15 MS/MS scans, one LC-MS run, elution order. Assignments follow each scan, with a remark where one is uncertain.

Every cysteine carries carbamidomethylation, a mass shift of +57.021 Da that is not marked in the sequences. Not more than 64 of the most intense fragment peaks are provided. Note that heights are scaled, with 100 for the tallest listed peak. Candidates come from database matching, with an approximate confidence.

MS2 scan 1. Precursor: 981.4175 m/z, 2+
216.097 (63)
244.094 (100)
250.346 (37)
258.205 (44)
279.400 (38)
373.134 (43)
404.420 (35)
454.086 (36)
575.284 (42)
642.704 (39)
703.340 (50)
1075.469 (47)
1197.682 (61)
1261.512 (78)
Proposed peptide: NEETNLDANEEQNNEAK
Confidence in the match: probable
PTMs: none
Calculated mass: 1960.8246 Da
Backbone bonds with an ion: 6 of 16
Ion assignments: 216.097: a2; 244.094: b2; 373.134: b3; 575.284: y5; 703.340: y6; 1075.469: y9; 1261.512: y11

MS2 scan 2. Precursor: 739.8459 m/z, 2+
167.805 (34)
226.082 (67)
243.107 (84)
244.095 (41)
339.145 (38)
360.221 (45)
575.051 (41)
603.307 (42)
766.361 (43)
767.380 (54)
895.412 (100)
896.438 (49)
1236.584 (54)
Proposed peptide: NQNNIEYNENVK
Confidence in the match: probable
PTMs: none
Calculated mass: 1477.6797 Da
Backbone bonds with an ion: 5 of 11
Ion assignments: 226.082: b2-NH3; 243.107: b2; 360.221: y3; 603.307: y5; 766.361: y6; 895.412: y7; 1236.584: y10

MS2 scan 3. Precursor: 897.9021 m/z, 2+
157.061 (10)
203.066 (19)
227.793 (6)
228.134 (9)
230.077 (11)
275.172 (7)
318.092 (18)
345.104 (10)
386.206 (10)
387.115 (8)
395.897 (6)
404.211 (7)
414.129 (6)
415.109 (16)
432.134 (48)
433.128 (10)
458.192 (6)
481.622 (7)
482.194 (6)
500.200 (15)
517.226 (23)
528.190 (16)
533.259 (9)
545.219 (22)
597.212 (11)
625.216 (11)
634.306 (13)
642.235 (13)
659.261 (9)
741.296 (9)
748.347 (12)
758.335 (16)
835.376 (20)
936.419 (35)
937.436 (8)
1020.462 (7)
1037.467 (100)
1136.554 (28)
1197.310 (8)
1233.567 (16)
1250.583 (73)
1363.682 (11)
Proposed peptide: SDDNINVTTSNTEEQK
Confidence in the match: secure
PTMs: none
Calculated mass: 1793.7915 Da
Backbone bonds with an ion: 13 of 15
Ion assignments: 203.066: b2; 228.134: NI internal; 230.077: DN internal; 275.172: y2; 318.092: b3; 345.104: DDN internal; 386.206: y3-H2O; 404.211: y3; 414.129: b4-H2O; 415.109: b4-NH3; 432.134: b4; 517.226: a5; 528.190: b5-NH3; 533.259: y4; 545.219: b5; 634.306: y5; 642.235: b6-NH3; 659.261: b6; 741.296: b7-NH3; 748.347: y6; 758.335: b7; 835.376: y7; 936.419: y8; 1020.462: y9-NH3; 1037.467: y9; 1136.554: y10; 1233.567: y11-NH3; 1250.583: y11; 1363.682: y12

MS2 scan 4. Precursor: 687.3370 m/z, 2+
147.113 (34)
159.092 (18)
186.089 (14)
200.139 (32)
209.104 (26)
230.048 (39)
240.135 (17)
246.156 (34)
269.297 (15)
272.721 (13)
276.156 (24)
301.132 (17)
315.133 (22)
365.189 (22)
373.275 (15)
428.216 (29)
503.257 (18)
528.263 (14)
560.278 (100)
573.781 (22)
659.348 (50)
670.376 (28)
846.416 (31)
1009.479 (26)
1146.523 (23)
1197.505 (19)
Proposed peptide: NIHYINDDIEK
Confidence in the match: secure
PTMs: none
Calculated mass: 1372.6623 Da
Backbone bonds with an ion: 5 of 10
Ion assignments: 147.113: y1; 200.139: a2; 276.156: y2; 365.189: b3; 528.263: b4; 573.781: y9 2+; 846.416: y7; 1009.479: y8; 1146.523: y9

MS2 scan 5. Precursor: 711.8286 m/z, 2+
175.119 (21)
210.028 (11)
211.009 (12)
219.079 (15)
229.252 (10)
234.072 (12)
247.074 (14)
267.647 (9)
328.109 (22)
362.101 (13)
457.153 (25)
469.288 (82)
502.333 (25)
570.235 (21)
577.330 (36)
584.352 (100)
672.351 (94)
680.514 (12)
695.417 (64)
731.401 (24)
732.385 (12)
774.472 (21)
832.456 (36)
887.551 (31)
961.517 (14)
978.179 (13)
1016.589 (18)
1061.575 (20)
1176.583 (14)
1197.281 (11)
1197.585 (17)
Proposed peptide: MDDTQTNDTLIR
Confidence in the match: secure
PTMs: none
Calculated mass: 1421.6457 Da
Backbone bonds with an ion: 6 of 11
Ion assignments: 175.119: y1; 219.079: a2; 247.074: b2; 362.101: b3; 502.333: y4; 731.401: y6; 832.456: y7; 1176.583: y10

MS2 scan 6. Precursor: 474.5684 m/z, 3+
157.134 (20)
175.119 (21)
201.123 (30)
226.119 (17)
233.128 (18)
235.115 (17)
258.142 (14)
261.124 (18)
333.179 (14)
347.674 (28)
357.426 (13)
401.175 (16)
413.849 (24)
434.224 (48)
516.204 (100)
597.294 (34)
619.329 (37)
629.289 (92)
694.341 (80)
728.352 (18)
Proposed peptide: DREDLVPYTGEK
Confidence in the match: secure
PTMs: none
Calculated mass: 1420.6834 Da
Backbone bonds with an ion: 7 of 11
Ion assignments: 233.128: PY-CO internal; 258.142: y2-H2O; 261.124: PY internal; 333.179: y3; 347.674: y6 2+; 401.175: b3; 434.224: y4; 516.204: b4; 597.294: y5; 629.289: b5; 694.341: y6; 728.352: b6

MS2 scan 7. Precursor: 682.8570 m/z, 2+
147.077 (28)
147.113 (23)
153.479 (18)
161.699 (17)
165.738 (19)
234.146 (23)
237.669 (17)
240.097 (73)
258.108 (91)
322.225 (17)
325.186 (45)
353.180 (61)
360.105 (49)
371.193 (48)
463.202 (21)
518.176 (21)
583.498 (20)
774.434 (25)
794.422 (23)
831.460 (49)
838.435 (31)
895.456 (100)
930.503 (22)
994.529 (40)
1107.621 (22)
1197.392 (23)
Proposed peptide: EQLVGGSSM(ox)LISK
Confidence in the match: secure
PTMs: oxidation on M9
Calculated mass: 1363.7017 Da
Backbone bonds with an ion: 6 of 12
Ion assignments: 147.113: y1; 234.146: y2; 240.097: b2-H2O; 258.108: b2; 353.180: b3-H2O; 371.193: b3; 774.434: y8-CH4SO; 831.460: y9-CH4SO; 838.435: y8; 895.456: y9; 994.529: y10; 1107.621: y11

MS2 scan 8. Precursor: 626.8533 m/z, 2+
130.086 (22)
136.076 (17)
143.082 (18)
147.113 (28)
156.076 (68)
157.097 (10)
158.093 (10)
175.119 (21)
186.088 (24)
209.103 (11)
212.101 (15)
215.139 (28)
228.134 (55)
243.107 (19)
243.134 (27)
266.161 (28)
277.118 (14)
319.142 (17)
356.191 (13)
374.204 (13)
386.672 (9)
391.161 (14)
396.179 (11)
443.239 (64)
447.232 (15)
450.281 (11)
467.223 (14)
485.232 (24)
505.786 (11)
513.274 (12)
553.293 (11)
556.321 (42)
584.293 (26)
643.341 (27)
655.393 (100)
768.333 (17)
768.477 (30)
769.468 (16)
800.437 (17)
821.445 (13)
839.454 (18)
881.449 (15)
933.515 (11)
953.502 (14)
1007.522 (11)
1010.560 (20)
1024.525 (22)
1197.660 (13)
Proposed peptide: LENQIVLPNGR
Confidence in the match: secure
PTMs: none
Calculated mass: 1251.6935 Da
Backbone bonds with an ion: 6 of 10
Ion assignments: 158.093: y1-NH3; 175.119: y1; 215.139: a2; 243.134: b2; 356.191: NQI internal; 443.239: y4; 467.223: b4-H2O; 485.232: b4; 505.786: y9 2+; 556.321: y5; 655.393: y6; 768.477: y7; 1010.560: y9

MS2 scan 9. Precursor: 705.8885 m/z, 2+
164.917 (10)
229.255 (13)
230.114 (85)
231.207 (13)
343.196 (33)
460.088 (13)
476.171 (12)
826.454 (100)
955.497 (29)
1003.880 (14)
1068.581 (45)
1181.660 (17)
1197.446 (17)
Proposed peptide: QTLEILKYM(ox)QK
Confidence in the match: probable
PTMs: oxidation on M9
Calculated mass: 1409.7588 Da
Backbone bonds with an ion: 3 of 10
Ion assignments: 230.114: b2; 343.196: b3; 826.454: y6; 1068.581: y8; 1181.660: y9

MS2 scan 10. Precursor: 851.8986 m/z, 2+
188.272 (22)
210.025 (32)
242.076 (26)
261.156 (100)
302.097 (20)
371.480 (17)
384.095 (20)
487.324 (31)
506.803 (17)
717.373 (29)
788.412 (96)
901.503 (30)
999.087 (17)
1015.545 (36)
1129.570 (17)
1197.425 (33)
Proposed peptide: GSDEGQNNIADDLINK
Confidence in the match: probable
PTMs: none
Calculated mass: 1701.7806 Da
Backbone bonds with an ion: 7 of 15
Ion assignments: 242.076: b3-H2O; 261.156: y2; 302.097: DEG internal; 487.324: y4; 717.373: y6; 788.412: y7; 901.503: y8; 1015.545: y9; 1129.570: y10

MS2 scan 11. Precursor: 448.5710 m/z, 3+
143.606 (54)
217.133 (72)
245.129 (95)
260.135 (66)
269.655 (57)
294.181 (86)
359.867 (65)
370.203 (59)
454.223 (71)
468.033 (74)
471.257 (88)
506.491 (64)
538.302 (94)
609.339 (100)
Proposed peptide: KLDNYTAPFFK
Confidence in the match: probable
PTMs: none
Calculated mass: 1342.6921 Da
Backbone bonds with an ion: 4 of 10
Ion assignments: 217.133: PF-CO internal; 245.129: PF internal; 269.655: y4 2+; 294.181: y2; 471.257: b4; 538.302: y4; 609.339: y5

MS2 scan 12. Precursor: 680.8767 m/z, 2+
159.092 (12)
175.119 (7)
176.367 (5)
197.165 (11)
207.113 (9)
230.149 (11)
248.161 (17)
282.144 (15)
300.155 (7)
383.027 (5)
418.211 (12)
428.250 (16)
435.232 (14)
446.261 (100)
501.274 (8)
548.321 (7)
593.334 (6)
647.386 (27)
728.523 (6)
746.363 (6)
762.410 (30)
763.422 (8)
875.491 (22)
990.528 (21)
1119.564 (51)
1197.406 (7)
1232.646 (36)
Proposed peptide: KLEDIDVLPYR
Confidence in the match: secure
PTMs: none
Calculated mass: 1359.7398 Da
Backbone bonds with an ion: 9 of 10
Ion assignments: 175.119: y1; 418.211: y3-NH3; 435.232: y3; 548.321: y4; 647.386: y5; 762.410: y6; 875.491: y7; 990.528: y8; 1119.564: y9; 1232.646: y10

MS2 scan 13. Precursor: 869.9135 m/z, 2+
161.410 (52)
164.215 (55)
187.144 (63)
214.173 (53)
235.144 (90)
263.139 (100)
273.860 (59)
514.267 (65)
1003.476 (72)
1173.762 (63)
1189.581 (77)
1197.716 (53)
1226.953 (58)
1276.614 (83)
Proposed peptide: VYAESWNDFIHTTR
Confidence in the match: probable
PTMs: none
Calculated mass: 1737.8111 Da
Backbone bonds with an ion: 5 of 13
Ion assignments: 235.144: a2; 263.139: b2; 514.267: y4; 1003.476: y8; 1189.581: y9; 1276.614: y10

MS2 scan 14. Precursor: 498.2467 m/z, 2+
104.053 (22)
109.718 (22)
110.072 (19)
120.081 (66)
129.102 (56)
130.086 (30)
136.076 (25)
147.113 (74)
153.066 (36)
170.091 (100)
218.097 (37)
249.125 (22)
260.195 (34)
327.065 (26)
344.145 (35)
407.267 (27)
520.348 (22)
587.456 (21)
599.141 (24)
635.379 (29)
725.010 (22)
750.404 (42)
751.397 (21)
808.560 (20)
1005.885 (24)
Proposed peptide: NMDDLFIK
Confidence in the match: secure
PTMs: none
Calculated mass: 994.4794 Da
Backbone bonds with an ion: 6 of 7
Ion assignments: 104.053: immonium M; 120.081: immonium F; 129.102: y1-H2O; 130.086: y1-NH3; 147.113: y1; 218.097: a2; 260.195: y2; 344.145: DDL internal; 407.267: y3; 520.348: y4; 635.379: y5; 750.404: y6

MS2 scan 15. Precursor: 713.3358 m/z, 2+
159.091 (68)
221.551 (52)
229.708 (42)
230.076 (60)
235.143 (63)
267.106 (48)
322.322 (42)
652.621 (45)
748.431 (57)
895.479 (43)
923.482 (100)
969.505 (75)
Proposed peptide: DNSWFDVSTINK
Confidence in the match: uncertain
Ion assignments: 159.091: immonium W; 230.076: b2; 923.482: y8

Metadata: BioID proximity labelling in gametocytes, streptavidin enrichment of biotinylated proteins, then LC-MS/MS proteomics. Sample details: organism: Plasmodium falciparum. The digest was prepared with trypsin. The method of fragmentation was HCD.